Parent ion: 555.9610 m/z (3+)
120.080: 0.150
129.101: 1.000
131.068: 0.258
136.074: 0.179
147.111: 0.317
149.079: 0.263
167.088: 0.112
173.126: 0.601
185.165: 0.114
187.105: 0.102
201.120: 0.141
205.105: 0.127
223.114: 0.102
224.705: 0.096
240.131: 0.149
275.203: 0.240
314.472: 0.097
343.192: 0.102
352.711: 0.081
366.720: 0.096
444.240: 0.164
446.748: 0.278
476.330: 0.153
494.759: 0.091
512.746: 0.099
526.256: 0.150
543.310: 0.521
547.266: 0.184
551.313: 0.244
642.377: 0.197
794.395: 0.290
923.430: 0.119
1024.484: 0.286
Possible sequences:
1. SLKDVVTENEFEKK	0.99
PTMs: none
Mass error: -0.6 ppm
Matched intensity: 63%
Backbone bonds with an ion: 9 of 13
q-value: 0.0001
Precursor neutral mass: 1664.861 Da
Residues the ladder does not order: S1-L2, K3-D4, N9-E10, F11-E12
Fragment assignments:
ion	m/z
y1 +K	147.111
y2 +K	275.203
y4 +FE	551.313
y6 +NE	794.395
y7 +E	923.430
y8 +T	1024.484
y8 2+	512.746
b2 +SL	201.120
b4 +KD	444.240
b5 +V	543.310
b6 +V	642.377
y1-H2O	129.101
a2	173.126
internal-KDV	343.192
imm F	120.080

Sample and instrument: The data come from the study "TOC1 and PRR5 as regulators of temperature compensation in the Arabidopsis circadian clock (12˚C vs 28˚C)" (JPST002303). Species of origin: Arabidopsis thaliana. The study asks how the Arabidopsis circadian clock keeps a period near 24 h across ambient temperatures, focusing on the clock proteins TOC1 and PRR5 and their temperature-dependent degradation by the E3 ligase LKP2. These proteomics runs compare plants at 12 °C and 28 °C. Proteins were cut into peptides with trypsin. The fragmentation method was HCD, and the measurements were made on Orbitrap Exploris 480.